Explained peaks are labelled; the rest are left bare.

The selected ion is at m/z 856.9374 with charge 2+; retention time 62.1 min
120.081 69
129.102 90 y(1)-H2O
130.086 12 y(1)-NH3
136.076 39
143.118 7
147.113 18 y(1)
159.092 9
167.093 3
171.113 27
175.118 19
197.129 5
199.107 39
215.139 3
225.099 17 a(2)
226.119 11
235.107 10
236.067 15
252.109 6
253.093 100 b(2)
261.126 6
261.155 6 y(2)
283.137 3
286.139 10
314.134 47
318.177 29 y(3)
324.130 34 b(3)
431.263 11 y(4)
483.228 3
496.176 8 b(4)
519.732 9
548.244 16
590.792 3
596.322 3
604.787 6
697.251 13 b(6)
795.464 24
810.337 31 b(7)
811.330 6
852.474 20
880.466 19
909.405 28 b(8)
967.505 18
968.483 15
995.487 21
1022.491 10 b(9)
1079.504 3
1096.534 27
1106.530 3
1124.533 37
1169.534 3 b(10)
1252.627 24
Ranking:
#1 DHAD[Carbamidomethyl]SNIVIM[Oxidation]LIGNK (probable, 90%)
Monoisotopic mass: 1711.8563 Da
Explained intensity: 41%
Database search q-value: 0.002
Measured neutral mass: 1711.860 Da
Order not fixed by the main ion series: D1-H2, S5-N6

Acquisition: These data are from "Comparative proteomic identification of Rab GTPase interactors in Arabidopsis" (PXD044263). Species sampled: Arabidopsis thaliana. The digesting enzyme was trypsin. The spectra were recorded on Q Exactive.